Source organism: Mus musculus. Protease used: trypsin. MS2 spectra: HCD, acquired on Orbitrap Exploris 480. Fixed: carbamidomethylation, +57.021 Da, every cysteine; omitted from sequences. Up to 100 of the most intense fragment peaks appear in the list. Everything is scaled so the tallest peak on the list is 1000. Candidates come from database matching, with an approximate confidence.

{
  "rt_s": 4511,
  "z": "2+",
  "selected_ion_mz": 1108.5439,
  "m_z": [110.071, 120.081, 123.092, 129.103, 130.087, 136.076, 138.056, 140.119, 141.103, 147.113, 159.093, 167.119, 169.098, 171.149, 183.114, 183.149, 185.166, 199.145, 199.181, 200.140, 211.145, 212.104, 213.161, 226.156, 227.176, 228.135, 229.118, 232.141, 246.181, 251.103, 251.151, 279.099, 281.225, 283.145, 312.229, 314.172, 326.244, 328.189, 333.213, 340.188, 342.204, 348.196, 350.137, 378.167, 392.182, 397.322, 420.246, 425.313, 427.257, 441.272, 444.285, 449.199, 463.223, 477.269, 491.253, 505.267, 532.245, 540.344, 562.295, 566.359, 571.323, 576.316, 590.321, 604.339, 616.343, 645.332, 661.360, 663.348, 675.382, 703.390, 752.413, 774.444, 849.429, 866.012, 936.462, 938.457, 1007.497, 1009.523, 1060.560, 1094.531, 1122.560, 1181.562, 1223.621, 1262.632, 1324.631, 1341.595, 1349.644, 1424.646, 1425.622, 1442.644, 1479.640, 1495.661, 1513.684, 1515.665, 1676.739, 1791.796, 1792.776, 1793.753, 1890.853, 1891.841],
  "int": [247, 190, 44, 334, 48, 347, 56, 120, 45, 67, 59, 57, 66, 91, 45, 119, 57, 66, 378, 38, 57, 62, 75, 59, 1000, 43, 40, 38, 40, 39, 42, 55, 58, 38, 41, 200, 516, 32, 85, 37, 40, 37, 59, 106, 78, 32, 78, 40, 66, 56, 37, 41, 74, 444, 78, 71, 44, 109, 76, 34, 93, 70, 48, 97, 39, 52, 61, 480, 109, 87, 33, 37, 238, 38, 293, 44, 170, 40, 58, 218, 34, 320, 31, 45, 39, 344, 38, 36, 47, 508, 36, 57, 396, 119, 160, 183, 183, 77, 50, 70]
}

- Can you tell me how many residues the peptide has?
  Number of residues: 20.

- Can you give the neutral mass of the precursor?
  Result 2215.073 Da; calc: (m/z − 1.00728) × 2.

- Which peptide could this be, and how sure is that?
  LLVVDYATCSSASWWGSSVK (99%)

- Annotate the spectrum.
  y1 at 147.11 | y2 at 246.18 | y3 at 333.21 | y4 at 420.25 | y5 at 477.27 | y6 at 663.35 | y7 at 849.43 | y8 at 936.46 | y9 at 1007.50 | y10 at 1094.53 | y11 at 1181.56 | y12 at 1341.60 | y13 at 1442.64 | y14 at 1513.68 | y15 at 1676.74 | y16 at 1791.80 | y17 at 1890.85 | b2 at 227.18 | b3 at 326.24 | b4 at 425.31 | b5 at 540.34 | b7 at 774.44 | b10 at 1122.56 | y1-H2O at 129.10 | y1-NH3 at 130.09 | y6-H2O at 645.33 | y13-H2O at 1424.65 | y13-NH3 at 1425.62 | y14-H2O at 1495.66 | b12-H2O at 1262.63 | b13-H2O at 1349.64 | a2 at 199.18 | a4 at 397.32 | VV-CO internal at 171.15 | LV-CO internal at 185.17 | VV internal at 199.15 | LV internal at 213.16 | DY-CO internal at 251.10 | DY internal at 279.10 | LVV internal at 312.23 | VVD internal at 314.17 | DYA internal at 350.14 | VDY internal at 378.17 | LVVD internal at 427.26 | Y immonium at 136.08 | W immonium at 159.09 | y17 iso1 at 1891.84

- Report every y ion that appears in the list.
  y1, y2, y3, y4, y5, y6, y7, y8, y9, y10, y11, y12, y13, y14, y15, y16 and y17.